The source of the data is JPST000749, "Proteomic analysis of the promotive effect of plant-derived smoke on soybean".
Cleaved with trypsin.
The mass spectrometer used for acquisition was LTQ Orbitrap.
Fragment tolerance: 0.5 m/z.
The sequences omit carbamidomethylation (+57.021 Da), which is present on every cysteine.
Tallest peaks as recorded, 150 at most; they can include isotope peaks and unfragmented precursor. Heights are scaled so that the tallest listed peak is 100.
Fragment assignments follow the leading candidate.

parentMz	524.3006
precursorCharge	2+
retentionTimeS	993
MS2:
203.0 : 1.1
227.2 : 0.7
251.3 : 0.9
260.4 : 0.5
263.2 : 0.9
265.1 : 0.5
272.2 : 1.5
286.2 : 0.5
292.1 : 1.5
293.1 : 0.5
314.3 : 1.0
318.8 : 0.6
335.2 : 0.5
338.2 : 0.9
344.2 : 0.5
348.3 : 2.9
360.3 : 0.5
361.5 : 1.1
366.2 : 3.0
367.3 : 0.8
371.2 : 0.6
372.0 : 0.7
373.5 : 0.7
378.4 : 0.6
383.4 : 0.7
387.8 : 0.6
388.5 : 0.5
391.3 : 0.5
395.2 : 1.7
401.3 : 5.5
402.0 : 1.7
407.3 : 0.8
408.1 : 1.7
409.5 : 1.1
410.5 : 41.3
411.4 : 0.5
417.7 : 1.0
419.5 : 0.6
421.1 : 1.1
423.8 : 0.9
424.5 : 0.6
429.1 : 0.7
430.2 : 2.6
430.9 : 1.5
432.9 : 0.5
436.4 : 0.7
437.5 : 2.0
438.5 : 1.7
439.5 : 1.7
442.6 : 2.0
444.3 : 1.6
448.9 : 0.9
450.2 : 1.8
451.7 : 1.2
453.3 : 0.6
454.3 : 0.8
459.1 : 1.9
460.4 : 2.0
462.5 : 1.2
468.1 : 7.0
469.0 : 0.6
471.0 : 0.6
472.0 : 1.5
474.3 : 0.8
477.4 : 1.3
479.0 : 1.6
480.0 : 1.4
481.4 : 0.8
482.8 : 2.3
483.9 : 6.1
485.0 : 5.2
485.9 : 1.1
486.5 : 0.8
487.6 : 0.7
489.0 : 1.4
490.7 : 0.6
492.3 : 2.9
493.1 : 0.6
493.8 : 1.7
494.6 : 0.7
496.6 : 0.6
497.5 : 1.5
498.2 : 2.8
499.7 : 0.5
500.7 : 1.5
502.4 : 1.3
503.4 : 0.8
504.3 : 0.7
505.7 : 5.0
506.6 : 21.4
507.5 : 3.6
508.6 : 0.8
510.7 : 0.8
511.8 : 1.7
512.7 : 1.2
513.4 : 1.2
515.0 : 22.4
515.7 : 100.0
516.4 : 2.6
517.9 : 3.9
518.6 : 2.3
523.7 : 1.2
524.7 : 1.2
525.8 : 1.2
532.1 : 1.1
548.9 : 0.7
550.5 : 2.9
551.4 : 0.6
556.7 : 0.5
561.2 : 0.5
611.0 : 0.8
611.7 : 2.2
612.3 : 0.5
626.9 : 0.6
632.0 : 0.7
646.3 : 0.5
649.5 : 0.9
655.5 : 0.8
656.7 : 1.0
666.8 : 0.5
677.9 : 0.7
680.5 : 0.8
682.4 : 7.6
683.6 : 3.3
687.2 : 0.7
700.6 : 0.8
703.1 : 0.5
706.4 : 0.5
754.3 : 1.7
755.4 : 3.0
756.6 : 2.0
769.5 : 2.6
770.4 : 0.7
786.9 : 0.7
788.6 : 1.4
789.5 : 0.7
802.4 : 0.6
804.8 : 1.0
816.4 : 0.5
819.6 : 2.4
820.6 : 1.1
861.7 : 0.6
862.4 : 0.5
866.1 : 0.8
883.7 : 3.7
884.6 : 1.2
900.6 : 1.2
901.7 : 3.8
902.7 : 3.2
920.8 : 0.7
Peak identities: 498.2 y4; 682.4 y6; 819.6 y7; 410.5 y7++; 366.2 b3; 437.5 b4; 550.5 b5; 901.7 b8; 348.3 b3-H2O; 515.7 prec-H2O++; 367.3 b3 M+1; 551.4 b5 M+1; 820.6 y7 M+1
Leading candidate: IDHALHTIK (0.99)
Modified residues: none
Error: -0.6 ppm
Intensity explained: 44%
Backbone bonds with an ion: 5 of 8
Neutral mass: 1046.587 Da